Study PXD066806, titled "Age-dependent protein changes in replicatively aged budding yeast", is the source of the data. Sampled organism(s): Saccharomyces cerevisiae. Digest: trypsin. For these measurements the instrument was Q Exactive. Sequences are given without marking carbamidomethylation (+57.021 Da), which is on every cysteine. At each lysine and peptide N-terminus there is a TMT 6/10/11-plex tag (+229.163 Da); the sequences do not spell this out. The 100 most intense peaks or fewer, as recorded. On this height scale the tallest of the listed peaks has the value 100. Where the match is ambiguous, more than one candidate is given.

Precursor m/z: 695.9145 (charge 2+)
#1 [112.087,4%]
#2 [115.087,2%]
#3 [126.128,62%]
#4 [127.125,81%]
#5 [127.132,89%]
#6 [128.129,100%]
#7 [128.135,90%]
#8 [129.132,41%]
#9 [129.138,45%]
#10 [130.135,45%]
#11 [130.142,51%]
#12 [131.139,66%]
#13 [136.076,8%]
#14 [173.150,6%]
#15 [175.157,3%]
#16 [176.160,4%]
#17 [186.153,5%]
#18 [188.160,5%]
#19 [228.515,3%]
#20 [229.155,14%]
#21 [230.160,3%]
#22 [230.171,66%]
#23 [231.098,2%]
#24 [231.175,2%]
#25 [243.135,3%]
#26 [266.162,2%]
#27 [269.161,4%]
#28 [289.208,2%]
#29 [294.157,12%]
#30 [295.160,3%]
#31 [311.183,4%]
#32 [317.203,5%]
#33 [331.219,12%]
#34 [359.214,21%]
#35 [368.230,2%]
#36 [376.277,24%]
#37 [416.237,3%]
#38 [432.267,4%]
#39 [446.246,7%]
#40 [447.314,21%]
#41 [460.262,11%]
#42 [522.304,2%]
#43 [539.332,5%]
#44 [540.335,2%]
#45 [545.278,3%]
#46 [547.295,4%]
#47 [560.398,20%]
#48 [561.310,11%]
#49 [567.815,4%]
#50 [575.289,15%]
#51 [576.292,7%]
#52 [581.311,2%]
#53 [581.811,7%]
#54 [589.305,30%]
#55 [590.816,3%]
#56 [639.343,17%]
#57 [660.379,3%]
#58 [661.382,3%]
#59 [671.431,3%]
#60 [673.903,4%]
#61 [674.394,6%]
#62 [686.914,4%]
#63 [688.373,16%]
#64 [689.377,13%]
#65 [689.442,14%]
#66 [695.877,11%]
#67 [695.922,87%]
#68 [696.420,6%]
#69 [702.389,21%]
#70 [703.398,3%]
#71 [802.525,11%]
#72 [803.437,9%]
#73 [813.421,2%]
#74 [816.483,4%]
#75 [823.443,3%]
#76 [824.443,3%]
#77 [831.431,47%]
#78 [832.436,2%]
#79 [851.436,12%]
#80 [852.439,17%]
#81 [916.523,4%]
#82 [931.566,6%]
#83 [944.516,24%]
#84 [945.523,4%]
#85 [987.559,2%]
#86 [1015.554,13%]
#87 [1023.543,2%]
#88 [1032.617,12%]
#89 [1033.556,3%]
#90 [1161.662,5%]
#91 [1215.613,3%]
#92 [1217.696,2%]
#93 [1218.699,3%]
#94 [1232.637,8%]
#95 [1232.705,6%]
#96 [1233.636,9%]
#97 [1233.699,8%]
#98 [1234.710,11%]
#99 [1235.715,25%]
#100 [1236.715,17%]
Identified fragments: 128.129 -> tag reporter | 128.135 -> tag reporter | 127.132 -> tag reporter | 127.125 -> tag reporter | 131.139 -> tag reporter | 230.171 -> intact tag | 126.128 -> tag reporter | 130.142 -> tag reporter | 831.431 -> b5 | 129.138 -> tag reporter | 130.135 -> tag reporter | 129.132 -> tag reporter | 589.305 -> b3 | 944.516 -> b6 | 376.277 -> y1 | 447.314 -> y2 | 359.214 -> b1 | 702.389 -> b4 | 560.398 -> y3 | 689.442 -> y4 | 1015.554 -> b7 | 331.219 -> a1 | 1032.617 -> y7 | 802.525 -> y5 | 460.262 -> b2 | 561.310 -> a3 | 803.437 -> a5 | 674.394 -> a4 | 931.566 -> y6 | 432.267 -> a2 | 945.523 -> b6 iso1 | 916.523 -> a6 | 686.914 -> prec-H2O^2 | 703.398 -> b4 iso1 | 243.135 -> internal EL | 671.431 -> y4-H2O | 231.098 -> internal TE | 813.421 -> b5-H2O | 832.436 -> b5 iso1 | 231.175 -> intact tag iso1 | 987.559 -> a7
Candidate: ETELELAK (confidence 99%)
PTMs: only the fixed ones
Molecular formula: C56[13C]8H109N11[15N]2O20
Monoisotopic mass: 1389.8121 Da
Matched intensity: 70%
Backbone bonds with an ion: 7 of 7
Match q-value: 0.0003
Protein match: UPF0674 endoplasmic reticulum membrane protein YNR021W (YNR021W, P53723)
Residues: 353-360
Protein's organism: Saccharomyces cerevisiae
Measured neutral mass: 1389.814 Da
Order taken from the database: none